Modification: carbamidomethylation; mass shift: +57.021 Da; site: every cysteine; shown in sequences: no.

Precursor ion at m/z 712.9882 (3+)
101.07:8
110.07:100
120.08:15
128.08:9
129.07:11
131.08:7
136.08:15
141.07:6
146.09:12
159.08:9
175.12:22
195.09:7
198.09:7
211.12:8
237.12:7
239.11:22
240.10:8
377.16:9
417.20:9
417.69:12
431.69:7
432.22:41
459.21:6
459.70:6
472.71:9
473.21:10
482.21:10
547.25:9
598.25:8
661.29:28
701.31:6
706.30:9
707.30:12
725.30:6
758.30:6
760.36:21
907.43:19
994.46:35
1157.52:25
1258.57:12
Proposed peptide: QQHGFGSHTYSFVNDAGER
Assignment confidence: 0.99
Chemical formula: C92H129N29O31; Theoretical neutral mass: 2135.9409 Da; Cleavages seen: 9 of 18; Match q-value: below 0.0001; From protein: Catalase (katA, P0A324); Taxon: Bordetella bronchiseptica; Precursor neutral mass: 2135.943 Da
Peak annotations:
101.07:8 [a1]
110.07:100 [Imm-H]
120.08:15 [Imm-F]
128.08:9 [?]
129.07:11 [internal AG]
131.08:7 [?]
136.08:15 [Imm-Y]
141.07:6 [?]
146.09:12 [?]
159.08:9 [?]
175.12:22 [y1]
195.09:7 [internal HG]
198.09:7 [?]
211.12:8 [?]
237.12:7 [?]
239.11:22 [b2-H2O]
240.10:8 [b2-NH3]
377.16:9 [b3-NH3]
417.20:9 [?]
417.69:12 [?]
431.69:7 [b8-NH3++]
432.22:41 [y4]
459.21:6 [?]
459.70:6 [?]
472.71:9 [?]
473.21:10 [?]
482.21:10 [b9-NH3++]
547.25:9 [y5]
598.25:8 [?]
661.29:28 [y6]
701.31:6 [?]
706.30:9 [?]
707.30:12 [?]
725.30:6 [b7-NH3]
758.30:6 [?]
760.36:21 [y7]
907.43:19 [y8]
994.46:35 [y9]
1157.52:25 [y10]
1258.57:12 [y11]

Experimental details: Derived from Bordetella bronchiseptica. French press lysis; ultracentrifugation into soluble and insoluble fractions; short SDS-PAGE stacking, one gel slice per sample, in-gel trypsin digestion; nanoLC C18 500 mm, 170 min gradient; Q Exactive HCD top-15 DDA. Sample conditions: material: cells; medium: Stainer-Scholte medium. Enzyme used for proteolysis: trypsin. Instrument of acquisition: Q Exactive.